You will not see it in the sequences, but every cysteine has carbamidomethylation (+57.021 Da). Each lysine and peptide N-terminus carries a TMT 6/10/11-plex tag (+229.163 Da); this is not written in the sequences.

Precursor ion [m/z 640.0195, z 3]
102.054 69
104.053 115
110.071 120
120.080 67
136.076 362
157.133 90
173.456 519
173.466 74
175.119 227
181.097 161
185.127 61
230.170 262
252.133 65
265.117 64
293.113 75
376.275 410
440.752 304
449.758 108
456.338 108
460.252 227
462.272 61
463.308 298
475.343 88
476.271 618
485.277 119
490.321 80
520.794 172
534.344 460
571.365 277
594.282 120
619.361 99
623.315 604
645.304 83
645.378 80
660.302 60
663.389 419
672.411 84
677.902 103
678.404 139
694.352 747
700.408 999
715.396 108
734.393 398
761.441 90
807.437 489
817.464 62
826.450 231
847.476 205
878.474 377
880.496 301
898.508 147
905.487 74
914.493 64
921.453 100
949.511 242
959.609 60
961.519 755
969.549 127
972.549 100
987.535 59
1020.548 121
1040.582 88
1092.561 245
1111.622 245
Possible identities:
1. IIN[Deamidated]EPTAAAIAYGLDR	firm, 99%
Mods: deamidation on N3
Molecular formula: C83[13C]4H141N20[15N]O27
Calculated monoisotopic mass: 1917.0410 Da
Bonds covered: 11 of 15
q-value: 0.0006
Measured neutral mass: 1917.037 Da
Order not fixed by the main ion series: I1-I2, P5-T6, G13-D15
Identified fragments: imm E (102.054) | imm Y (136.076) | int. AI-CO (157.133) | y1 (175.119) | int. AI (185.127) | intact tag (230.170) | b2 (456.338) | y4 (460.252) | b3 (571.365) | y5 (623.315) | a4 (672.411) | y6 (694.352) | b4 (700.408) | y7 (807.437) | y8 (878.474) | b6-H2O (880.496) | b6 (898.508) | y9 (949.511) | b7 (969.549) | y10 (1020.548) | b8 (1040.582) | b9 (1111.622)

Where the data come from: The specimen is from Homo sapiens. Recorded for this sample: material: sperm from semen; clinical group: normal. Proteins were cut into peptides with trypsin. Spectra were recorded on Orbitrap Fusion using HCD fragmentation.